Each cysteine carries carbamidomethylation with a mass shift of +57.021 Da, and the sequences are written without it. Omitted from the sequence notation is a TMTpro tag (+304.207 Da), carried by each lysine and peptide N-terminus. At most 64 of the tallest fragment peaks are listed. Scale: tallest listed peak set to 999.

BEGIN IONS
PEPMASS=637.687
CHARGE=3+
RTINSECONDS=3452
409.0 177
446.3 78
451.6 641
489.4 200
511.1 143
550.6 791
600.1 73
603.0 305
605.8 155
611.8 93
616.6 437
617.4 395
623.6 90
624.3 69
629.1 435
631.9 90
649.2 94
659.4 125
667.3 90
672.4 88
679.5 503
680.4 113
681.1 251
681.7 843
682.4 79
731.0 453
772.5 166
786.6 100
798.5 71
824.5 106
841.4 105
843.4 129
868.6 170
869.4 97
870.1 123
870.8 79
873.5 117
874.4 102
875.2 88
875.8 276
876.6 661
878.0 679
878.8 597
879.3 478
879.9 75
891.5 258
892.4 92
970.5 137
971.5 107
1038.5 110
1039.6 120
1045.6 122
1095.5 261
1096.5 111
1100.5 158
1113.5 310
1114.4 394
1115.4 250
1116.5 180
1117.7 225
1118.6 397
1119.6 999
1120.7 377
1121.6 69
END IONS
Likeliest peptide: ALCNQFGHEVK
Confidence: 0.99
Competing matches: n/a
Modifications: only the fixed ones
Share of listed intensity explained: 23%
Bonds covered: 7 of 10
Species: Mus musculus
Peptide ends: one end was not made by the enzyme
Order not shown by the fragments: A1-L2, C3-Q5
Ions assigned:
679.5	y3
409.0	y4++
489.4	b2
891.5	b5
446.3	b5++
1038.5	b6
1095.5	b7
681.7	b9++
731.0	b10++
798.5	y4-H2O
672.4	b9-H2O++
511.1	y6++ or b6-H2O++
873.5	y5 or b5-H2O
680.4	y3 iso1
892.4	b5 iso1
1096.5	b7 iso1

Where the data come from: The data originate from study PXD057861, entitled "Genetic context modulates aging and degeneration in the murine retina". The sample was obtained from Mus musculus. Recorded for this sample: material: retina; mixed conditions: nine mouse strains at 4, 12 and 18 months, both sexes, plus pooled carrier channel. Cleaved with trypsin. Measured on Orbitrap Eclipse (CID). Fragments were measured at unit resolution, so match them within 0.5 m/z.